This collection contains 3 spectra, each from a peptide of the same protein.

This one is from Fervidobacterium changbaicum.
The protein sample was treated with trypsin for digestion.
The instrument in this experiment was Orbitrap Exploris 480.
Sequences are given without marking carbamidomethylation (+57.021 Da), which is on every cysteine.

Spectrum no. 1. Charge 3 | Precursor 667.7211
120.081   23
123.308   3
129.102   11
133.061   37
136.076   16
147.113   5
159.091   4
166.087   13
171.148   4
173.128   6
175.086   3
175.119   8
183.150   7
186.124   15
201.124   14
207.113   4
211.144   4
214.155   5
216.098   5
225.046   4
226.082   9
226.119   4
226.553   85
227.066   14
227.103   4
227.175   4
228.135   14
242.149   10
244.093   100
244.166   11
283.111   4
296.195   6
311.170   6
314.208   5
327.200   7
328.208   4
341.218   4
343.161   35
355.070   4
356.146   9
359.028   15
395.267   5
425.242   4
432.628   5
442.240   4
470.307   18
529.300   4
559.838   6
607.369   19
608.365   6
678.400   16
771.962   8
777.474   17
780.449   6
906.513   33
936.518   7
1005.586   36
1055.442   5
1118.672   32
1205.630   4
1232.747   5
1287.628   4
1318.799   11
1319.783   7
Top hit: DQVVQLSILVEVAHPVVR
Probability: 99%
Interpreted peaks:
- y1+, 175.119
- y4+, 470.307
- y5+, 607.369
- y6+, 678.400
- y7+, 777.474
- y8+, 906.513
- y9+, 1005.586
- y10+, 1118.672
- y10++, 559.838
- y12+, 1318.799
- b2+, 244.093
- b3+, 343.161
- y14-NH3++, 771.962
- b2-H2O+, 226.082
- b2-NH3+, 227.066
- a2+, 216.098
- internal LS-CO, 173.128
- internal LS, 201.124
- internal QL-CO, 214.155
- internal IL, 227.175
- internal QV, 228.135
- internal QL, 242.149
- internal PVV, 296.195
- internal LSI, 314.208
- internal QVV, 327.200
- internal VQL, 341.218

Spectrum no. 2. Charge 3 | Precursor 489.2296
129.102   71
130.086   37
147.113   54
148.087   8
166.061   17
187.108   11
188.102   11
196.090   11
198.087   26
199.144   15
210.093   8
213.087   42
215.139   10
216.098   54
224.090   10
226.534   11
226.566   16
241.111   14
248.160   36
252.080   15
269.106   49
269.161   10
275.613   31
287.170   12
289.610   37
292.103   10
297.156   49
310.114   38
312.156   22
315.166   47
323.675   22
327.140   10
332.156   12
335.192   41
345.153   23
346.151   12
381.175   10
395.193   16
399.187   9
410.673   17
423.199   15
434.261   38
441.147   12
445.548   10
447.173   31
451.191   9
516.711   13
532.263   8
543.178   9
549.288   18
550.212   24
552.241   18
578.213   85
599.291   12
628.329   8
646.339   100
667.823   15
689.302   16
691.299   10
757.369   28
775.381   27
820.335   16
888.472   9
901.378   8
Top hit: MHGDHIEPDVSTK
Probability: 99%
Interpreted peaks:
- y1+, 147.113
- y2+, 248.160
- y3+, 335.192
- y4+, 434.261
- y5+, 549.288
- y6+, 646.339
- y6++, 323.675
- y7+, 775.381
- y8+, 888.472
- y11++, 599.291
- y12++, 667.823
- y12+++, 445.548
- b2+, 269.106
- b5+, 578.213
- b5++, 289.610
- b6+, 691.299
- b6++, 346.151
- b7+, 820.335
- b7++, 410.673
- b9++, 516.711
- y1-H2O+, 129.102
- y1-NH3+, 130.086
- y5-NH3+, 532.263
- y6-H2O+, 628.329
- y7-H2O+, 757.369
- a2+, 241.111
- internal VS, 187.108
- internal PD, 213.087
- internal HGD, 310.114
- internal PDV, 312.156
- internal PDVS, 399.187
- internal GDHI, 423.199
- internal HGDH, 447.173

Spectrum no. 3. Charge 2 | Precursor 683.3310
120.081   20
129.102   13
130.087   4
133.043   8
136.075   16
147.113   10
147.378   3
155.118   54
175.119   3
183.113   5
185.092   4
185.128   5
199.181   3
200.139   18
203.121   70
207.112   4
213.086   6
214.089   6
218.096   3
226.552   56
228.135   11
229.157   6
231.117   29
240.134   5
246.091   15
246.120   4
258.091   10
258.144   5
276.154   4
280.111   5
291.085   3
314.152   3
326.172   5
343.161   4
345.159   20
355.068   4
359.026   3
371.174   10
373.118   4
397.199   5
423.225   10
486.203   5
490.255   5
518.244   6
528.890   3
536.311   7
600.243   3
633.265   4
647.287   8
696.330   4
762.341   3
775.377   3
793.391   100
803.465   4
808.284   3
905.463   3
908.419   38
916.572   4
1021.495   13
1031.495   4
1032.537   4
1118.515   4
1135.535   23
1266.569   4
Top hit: VMNIDPCLFEK
Probability: 99%
Interpreted peaks:
- y1+, 147.113
- y2+, 276.154
- y3+, 423.225
- y4+, 536.311
- y5+, 696.330
- y6+, 793.391
- y6++, 397.199
- y7+, 908.419
- y8+, 1021.495
- y9+, 1135.535
- y10+, 1266.569
- b2+, 231.117
- b3+, 345.159
- y1-H2O+, 129.102
- y1-NH3+, 130.087
- y2-H2O+, 258.144
- y6-H2O+, 775.377
- y9-NH3+, 1118.515
- a2+, 203.121
- internal DP-CO, 185.092
- internal NI-CO, 200.139
- internal DP, 213.086
- internal MN-CO, 218.096
- internal NI, 228.135
- internal MN, 246.091
- internal PC, 258.091
- internal IDP, 326.172
- internal NID, 343.161
- internal PCL, 371.174
- internal DPC, 373.118
- internal IDPC, 486.203
- internal PCLF, 518.244
- internal PCLFE, 647.287
- immonium F, 120.081
- immonium C(cam), 133.043

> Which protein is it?
DUF4438 domain-containing protein (CBS1_09880, A0AAE5XDD6).

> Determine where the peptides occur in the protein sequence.
DQVVQLSILVEVAHPVVR (18-35), MHGDHIEPDVSTK (67-79), VMNIDPCLFEK (158-168).

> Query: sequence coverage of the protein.
42 out of 294 residues (14%).